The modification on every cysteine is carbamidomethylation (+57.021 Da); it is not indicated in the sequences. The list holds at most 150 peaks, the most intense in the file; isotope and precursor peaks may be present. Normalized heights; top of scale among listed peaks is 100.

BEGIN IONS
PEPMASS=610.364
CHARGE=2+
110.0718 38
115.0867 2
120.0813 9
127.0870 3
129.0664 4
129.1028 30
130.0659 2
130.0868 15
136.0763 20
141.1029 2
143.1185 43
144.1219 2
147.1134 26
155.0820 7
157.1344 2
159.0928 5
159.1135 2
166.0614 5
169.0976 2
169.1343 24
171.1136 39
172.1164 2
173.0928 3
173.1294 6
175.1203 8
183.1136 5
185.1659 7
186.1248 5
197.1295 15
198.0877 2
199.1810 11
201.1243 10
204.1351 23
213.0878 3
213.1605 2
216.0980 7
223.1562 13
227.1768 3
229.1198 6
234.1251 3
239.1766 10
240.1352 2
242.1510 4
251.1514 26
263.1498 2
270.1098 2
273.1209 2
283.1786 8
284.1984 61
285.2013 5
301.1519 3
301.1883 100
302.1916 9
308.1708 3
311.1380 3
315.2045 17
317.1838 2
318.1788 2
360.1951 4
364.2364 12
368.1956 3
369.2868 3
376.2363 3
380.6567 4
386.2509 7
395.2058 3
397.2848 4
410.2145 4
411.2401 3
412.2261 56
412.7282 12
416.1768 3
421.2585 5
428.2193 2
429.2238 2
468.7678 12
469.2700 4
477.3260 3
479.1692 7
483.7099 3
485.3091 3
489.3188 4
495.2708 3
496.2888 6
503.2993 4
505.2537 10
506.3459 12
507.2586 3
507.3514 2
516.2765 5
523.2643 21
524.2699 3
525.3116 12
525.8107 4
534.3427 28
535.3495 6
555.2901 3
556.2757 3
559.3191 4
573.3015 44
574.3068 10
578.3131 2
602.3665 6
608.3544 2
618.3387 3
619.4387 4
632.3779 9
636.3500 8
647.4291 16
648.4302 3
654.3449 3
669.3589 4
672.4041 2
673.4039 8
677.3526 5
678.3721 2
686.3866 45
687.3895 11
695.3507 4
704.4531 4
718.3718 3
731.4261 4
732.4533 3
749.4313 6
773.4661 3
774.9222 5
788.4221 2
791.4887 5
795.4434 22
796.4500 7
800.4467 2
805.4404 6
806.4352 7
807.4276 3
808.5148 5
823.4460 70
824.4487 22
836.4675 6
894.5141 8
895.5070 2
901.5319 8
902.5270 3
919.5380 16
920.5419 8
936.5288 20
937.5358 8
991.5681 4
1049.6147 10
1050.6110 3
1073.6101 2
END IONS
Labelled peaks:
110.0718 immonium H
127.0870 internal-PG-28
129.1028 y1-18
130.0868 y1-17
143.1185 a2
144.1219 a2 isotope
147.1134 y1
155.0820 internal-PG
171.1136 b2
172.1164 b2 isotope
186.1248 y2-18
198.0877 internal-SQ-18
199.1810 internal-IL-28
204.1351 y2
216.0980 internal-SQ
223.1562 internal-IH-28
227.1768 internal-IL
251.1514 internal-IH
273.1209 internal-GSQ
283.1786 y3-18
284.1984 b3
285.2013 b3 isotope
301.1883 y3
302.1916 y3 isotope
308.1708 internal-HIG
364.2364 internal-LIH
369.2868 a4
395.2058 internal-HIGS
397.2848 b4
411.2401 y4-18
412.2261 y8^2+
412.7282 y8^2+ isotope
421.2585 internal-IHIG
468.7678 y9^2+
469.2700 y9^2+ isotope
506.3459 a5
507.3514 a5 isotope
516.2765 y5
525.3116 y10^2+
525.8107 y10^2+ isotope
534.3427 b5
535.3495 b5 isotope
555.2901 y6-18
556.2757 y6-17
573.3015 y6
574.3068 y6 isotope
647.4291 b6
648.4302 b6 isotope
669.3589 y7-17
686.3866 y7
687.3895 y7 isotope
704.4531 b7
773.4661 b8-18
791.4887 b8
805.4404 y8-18
823.4460 y8
824.4487 y8 isotope
901.5319 b9-18
919.5380 b9
920.5419 b9 isotope
936.5288 y9
937.5358 y9 isotope
1049.6147 y10
1050.6110 y10 isotope
1073.6101 b11
Candidate peptides: {"GILIHIGSQPGK": "99%"}
Modifications: none
Chemical formula: C55H94N16O15
Share of listed intensity explained: 69%
Backbone bonds with an ion: 10 of 11
Source protein: Laminin subunit alpha-3 (LAMA3, Q16787)
Position in protein: 3193-3204
Measured neutral mass: 1218.713 Da
Cleavage: one end was not made by the enzyme
Order taken from the database: G1-I2

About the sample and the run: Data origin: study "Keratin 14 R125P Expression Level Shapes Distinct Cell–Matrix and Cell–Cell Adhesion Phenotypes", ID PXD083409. Species: Homo sapiens. The sample: material: integrin adhesion complexes from keratinocytes; time: 72 h culture; extract: DTBP-crosslinked integrin adhesion complex isolation, in-gel trypsin digestion. Proteins were subjected to digestion with trypsin. Spectra from Q Exactive HF.